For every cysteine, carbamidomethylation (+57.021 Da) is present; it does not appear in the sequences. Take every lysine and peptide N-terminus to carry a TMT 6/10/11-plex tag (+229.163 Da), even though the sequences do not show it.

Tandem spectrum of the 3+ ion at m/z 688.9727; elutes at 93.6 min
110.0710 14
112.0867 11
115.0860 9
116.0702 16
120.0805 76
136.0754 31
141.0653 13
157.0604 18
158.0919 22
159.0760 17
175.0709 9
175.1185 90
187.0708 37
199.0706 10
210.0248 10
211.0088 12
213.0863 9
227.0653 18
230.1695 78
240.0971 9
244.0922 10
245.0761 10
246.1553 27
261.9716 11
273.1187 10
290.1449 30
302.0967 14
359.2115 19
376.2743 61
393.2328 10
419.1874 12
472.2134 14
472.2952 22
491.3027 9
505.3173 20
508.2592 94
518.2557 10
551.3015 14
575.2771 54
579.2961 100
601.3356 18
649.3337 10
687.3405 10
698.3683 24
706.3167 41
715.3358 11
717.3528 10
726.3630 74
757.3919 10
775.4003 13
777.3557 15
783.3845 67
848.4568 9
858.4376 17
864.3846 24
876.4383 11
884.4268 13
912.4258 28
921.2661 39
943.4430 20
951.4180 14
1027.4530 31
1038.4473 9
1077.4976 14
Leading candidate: YDAFGEDSSSAMGVEN[Deamidated]R
Assignment confidence: 99%
Alternative assignments: none in contention
Theoretical neutral mass: 2063.8945 Da
Mass error: +0.9 ppm
Intensity explained: 70%
Bond coverage: 16 of 16
Source protein: Nucleolar protein 58 (NOP58, Q9Y2X3)
Residues: 372-388
Species: Homo sapiens
Neutral mass: 2063.896 Da
Order taken from the database: none
Ion assignments:
| m/z | ion |
|---|---|
| 579.2961 | b3 |
| 508.2592 | b2 |
| 175.1185 | y1 |
| 230.1695 | cleaved tag |
| 120.0805 | imm(F) |
| 726.3630 | b4 |
| 783.3845 | b5 |
| 575.2771 | y5 |
| 706.3167 | y6 |
| 187.0708 | int. DA |
| 136.0754 | imm(Y) |
| 1027.4530 | b7 |
| 290.1449 | y2 |
| 912.4258 | b6 |
| 698.3683 | a4 |
| 864.3846 | y8 |
| 158.0919 | y1-NH3 |
| 227.0653 | int. ED-H2O |
| 157.0604 | int. SS-H2O |
| 159.0760 | int. SA |
| 777.3557 | y7 |
| 551.3015 | a3 |
| 302.0967 | int. GED |
| 951.4180 | y9 |
| 141.0653 | int. SA-H2O |
| 884.4268 | a6 |
| 419.1874 | y3 |
| 112.0867 | imm(R-NH3) |
| 273.1187 | y2-NH3 |
| 518.2557 | y4 |
| 245.0761 | int. ED |
| 393.2328 | b1 |
| 175.0709 | int. SS |
| 1038.4473 | y10 |

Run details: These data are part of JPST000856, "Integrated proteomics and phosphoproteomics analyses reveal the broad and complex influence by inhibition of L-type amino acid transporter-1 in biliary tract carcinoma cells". The sample originates from Homo sapiens. The proteins had been digested by trypsin. Mass spectrometer: Q Exactive.